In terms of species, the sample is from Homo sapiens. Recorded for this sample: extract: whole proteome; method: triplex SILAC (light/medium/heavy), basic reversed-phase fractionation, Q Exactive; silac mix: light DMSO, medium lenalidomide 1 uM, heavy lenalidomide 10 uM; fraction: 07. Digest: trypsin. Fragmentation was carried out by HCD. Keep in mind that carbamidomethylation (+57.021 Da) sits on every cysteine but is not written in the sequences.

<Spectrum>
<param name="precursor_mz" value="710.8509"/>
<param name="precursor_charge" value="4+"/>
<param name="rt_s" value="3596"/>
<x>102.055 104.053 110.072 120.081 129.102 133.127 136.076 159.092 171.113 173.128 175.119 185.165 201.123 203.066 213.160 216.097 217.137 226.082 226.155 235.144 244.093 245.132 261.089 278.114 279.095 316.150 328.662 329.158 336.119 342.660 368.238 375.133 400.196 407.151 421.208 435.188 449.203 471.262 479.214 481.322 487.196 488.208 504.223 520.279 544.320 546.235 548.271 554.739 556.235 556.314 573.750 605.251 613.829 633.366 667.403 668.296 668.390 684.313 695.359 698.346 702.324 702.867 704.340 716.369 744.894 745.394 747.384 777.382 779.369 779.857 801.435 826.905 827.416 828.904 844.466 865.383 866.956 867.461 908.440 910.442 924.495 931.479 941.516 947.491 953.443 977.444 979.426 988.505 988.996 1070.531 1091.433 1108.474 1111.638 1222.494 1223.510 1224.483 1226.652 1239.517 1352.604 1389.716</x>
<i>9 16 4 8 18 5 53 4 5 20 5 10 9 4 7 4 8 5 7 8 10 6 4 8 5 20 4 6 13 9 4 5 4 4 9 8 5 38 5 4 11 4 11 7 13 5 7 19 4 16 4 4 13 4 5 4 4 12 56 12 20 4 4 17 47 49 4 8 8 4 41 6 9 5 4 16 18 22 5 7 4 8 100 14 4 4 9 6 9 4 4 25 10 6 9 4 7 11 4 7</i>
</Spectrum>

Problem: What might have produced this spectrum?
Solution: KTCNPTYNEMLVYDGIPKGDLQQR
ID confidence: near certain, 99%

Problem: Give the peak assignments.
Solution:
imm(E) 102.055
imm(M) 104.053
imm(Y) 136.076
internal-GI 171.113
y1 175.119
internal-LV-CO 185.165
internal-LV 213.160
internal-NE-CO 216.097
internal-ML-CO 217.137
internal-NE-H2O 226.082
internal-PK 226.155
internal-NE 244.093
internal-ML 245.132
internal-EM 261.089
internal-YN 278.114
internal-YD 279.095
internal-YDG 336.119
b6-H2O++ 342.660
internal-NEM 375.133
internal-VYDG 435.188
internal-YDGI 449.203
y8++ 471.262
b4-NH3 487.196
b4 504.223
y4 544.320
b9++ 554.739
y10++ 556.314
y11++ 613.829
b11-NH3++ 668.296
b6-H2O 684.313
y12++ 695.359
b6 702.324
y6 716.369
y13++ 744.894
y13++ iso1 745.394
y14++ 801.435
y7 844.466
b7 865.383
y15++ 866.956
y15++ iso1 867.461
y8-NH3 924.495
y16++ 931.479
y8 941.516
b8 979.426
y17++ 988.505
b9 1108.474
b10-NH3 1222.494
y11 1226.652
b10 1239.517
b11 1352.604
y12 1389.716

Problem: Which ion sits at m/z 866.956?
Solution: m/z 866.956 = y15++; the last 15 residues (MLVYDGIPKGDLQQR), charge 2+.

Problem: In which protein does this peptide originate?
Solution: Phosphatidylinositol 4-phosphate 3-kinase C2 domain-containing subunit beta (PIK3C2B, O00750), residues 1563 to 1586.

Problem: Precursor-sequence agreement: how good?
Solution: The error is +3.9 ppm, given a calculated m/z of 710.8481.